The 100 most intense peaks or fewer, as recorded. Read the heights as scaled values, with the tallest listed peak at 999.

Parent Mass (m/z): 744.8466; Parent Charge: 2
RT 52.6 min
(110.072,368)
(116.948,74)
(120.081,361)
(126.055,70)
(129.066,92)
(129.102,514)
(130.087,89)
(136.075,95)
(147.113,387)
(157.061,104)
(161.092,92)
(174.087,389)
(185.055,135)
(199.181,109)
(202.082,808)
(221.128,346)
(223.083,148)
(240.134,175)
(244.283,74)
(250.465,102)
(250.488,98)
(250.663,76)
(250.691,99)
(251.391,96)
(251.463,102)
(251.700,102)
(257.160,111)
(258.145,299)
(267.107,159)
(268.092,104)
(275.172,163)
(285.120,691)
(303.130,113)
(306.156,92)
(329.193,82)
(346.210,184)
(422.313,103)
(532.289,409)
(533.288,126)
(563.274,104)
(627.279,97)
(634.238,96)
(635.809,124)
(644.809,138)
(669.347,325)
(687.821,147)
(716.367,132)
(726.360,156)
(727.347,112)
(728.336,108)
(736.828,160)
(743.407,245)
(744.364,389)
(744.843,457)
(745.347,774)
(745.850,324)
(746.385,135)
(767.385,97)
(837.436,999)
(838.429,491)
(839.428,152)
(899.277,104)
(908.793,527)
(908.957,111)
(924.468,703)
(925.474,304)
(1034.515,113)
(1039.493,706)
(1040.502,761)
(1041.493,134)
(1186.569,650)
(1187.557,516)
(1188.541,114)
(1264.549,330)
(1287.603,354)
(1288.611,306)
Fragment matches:
110.072 → imm(H)
120.081 → imm(F)
129.102 → y1-H2O+
130.087 → y1-NH3+
147.113 → y1+
174.087 → a2+
185.055 → b2-NH3+
202.082 → b2+
257.160 → y2-H2O+
258.145 → y2-NH3+
275.172 → y2+
285.120 → b3-H2O+
303.130 → b3+
306.156 → int. PAH
346.210 → y3+
532.289 → y4+
533.288 → y4+ 13C
563.274 → int. PAHWA
669.347 → y5+
687.821 → y12++
744.843 → parent++
745.347 → parent++ 13C
745.850 → parent++ 13C2
837.436 → y7+
924.468 → y8+
925.474 → y8+ 13C
1039.493 → y9+
1040.502 → y9+ 13C
1186.569 → y10+
1287.603 → y11+
1288.611 → y11+ 13C
Call: NSTFDSPAHWAQK
How sure: 99%
Close rivals: none in contention
Mods: none | Chemical formula: C66H93N19O21 | Monoisotopic mass: 1487.6793 Da | Precursor mass error: -0.5 ppm | Explained intensity: 63% | Cleavages seen: 11 of 12

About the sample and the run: Source organism: Homo sapiens. The sample: material: cells; extract: EGFR immunoprecipitate; method: AP-MS, Q Exactive. Fragmentation | HCD.